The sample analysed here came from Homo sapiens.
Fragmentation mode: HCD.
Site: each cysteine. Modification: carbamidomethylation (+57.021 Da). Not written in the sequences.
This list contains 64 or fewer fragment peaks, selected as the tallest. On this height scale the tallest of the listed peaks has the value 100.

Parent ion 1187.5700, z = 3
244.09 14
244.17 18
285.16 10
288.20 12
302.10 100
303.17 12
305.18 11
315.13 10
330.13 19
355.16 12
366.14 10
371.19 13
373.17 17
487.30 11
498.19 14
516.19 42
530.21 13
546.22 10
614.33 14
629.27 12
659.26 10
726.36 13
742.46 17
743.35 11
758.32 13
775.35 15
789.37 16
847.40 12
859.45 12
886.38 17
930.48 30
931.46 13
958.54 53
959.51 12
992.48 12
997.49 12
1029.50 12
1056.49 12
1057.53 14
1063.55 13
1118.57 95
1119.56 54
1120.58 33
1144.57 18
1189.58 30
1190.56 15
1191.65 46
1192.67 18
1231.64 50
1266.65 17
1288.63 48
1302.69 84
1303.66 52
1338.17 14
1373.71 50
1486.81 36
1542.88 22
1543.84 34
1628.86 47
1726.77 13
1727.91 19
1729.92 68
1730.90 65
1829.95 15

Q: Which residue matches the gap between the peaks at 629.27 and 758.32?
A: Here the gap is 129.05, a match for glutamate (E) with its residue mass of 129.04.

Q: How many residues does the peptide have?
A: The peptide is 34 residues long.

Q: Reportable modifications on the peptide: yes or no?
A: Yes. Modification(s): deamidation on N11.

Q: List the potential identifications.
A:
#1 ADDVDLEQVAN[+0.9840]ETHGHVGADLAALCSEAALQAIR (confidence 99%)

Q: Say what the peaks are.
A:
288.20	y2
487.30	y4
742.46	y7
958.54	y9
1118.57	y10
1231.64	y11
1302.69	y12
1373.71	y13
1486.81	y14
1729.92	y17
1288.63	y25++
1338.17	y26++
302.10	b3
516.19	b5
629.27	b6
758.32	b7
886.38	b8
1056.49	b10
498.19	b5-H2O
244.09	internal GAD
330.13	internal DDV
371.19	internal LEQ

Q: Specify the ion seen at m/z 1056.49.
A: m/z 1056.49 corresponds to b10, i.e. the first 10 residues (ADDVDLEQVA), charge 1+.

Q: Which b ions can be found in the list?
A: b3, b5, b6, b7, b8 and b10.